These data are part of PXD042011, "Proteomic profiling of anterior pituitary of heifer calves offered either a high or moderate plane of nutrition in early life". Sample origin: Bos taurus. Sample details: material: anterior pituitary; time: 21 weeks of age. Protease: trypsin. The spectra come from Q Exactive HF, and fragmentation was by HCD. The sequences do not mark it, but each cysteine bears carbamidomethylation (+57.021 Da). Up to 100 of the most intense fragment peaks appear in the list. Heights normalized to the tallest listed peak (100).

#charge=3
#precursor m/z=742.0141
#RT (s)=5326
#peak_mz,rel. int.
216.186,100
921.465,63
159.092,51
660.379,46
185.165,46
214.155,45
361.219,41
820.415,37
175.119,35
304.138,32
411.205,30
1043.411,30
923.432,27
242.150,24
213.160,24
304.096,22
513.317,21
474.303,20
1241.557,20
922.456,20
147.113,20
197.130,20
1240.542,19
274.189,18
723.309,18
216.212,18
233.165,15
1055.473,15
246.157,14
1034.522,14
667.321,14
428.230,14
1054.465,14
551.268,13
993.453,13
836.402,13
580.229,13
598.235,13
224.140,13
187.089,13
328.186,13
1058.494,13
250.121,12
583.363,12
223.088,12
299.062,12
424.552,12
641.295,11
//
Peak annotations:
175.119: y1 +R
274.189: y2 +V
361.219: y3 +S
474.303: y4 +L
660.379: y5 +W
820.415: y6 +C
921.465: y7 +T
598.235: b5
1043.411: b9
580.229: b5-H2O
159.092: imm(W)
Peptide: NCHSVTTQDFLTCWLSVR (0.99)
Explained intensity: 32%
Backbone bonds with an ion: 9 of 17
From protein: Tripeptidyl-peptidase 1 (TPP1, Q0V8B6)
Location: 110-127